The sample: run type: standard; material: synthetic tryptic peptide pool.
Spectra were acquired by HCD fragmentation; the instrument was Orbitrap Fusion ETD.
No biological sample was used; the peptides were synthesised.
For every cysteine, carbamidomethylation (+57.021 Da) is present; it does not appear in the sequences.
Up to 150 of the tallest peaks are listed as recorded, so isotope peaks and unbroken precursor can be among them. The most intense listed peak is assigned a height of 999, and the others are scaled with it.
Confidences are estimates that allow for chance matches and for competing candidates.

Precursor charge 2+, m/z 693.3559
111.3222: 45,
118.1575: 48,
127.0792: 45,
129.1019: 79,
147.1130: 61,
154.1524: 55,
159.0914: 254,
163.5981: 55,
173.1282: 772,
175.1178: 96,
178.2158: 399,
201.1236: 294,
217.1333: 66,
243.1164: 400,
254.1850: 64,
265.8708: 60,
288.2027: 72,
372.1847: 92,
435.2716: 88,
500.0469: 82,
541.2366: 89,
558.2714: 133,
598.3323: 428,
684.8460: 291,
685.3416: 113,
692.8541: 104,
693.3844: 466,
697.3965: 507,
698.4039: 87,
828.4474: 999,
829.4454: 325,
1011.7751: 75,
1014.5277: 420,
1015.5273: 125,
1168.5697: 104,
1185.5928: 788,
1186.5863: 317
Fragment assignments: [(159.0914, "immonium W"), (173.1282, "a2"), (175.1178, "y1"), (201.1236, "b2"), (288.2027, "y2"), (372.1847, "b4"), (435.2716, "y3"), (541.2366, "b5-NH3"), (558.2714, "b5"), (598.3323, "y4"), (684.8460, "precursor-NH3++"), (685.3416, "precursor-NH3++ iso1"), (697.3965, "y5"), (698.4039, "y5 iso1"), (828.4474, "y6"), (829.4454, "y6 iso1"), (1014.5277, "y7"), (1015.5273, "y7 iso1"), (1168.5697, "y9-NH3"), (1185.5928, "y9"), (1186.5863, "y9 iso1")]
Sequences that fit:
- SLGNWMVYFLR: near certain, 99%
Modified residues: none
Chemical formula: C66H96N16O15S
Calculated monoisotopic mass: 1384.6962 Da
Precursor mass error: +0.8 ppm
Intensity explained: 75%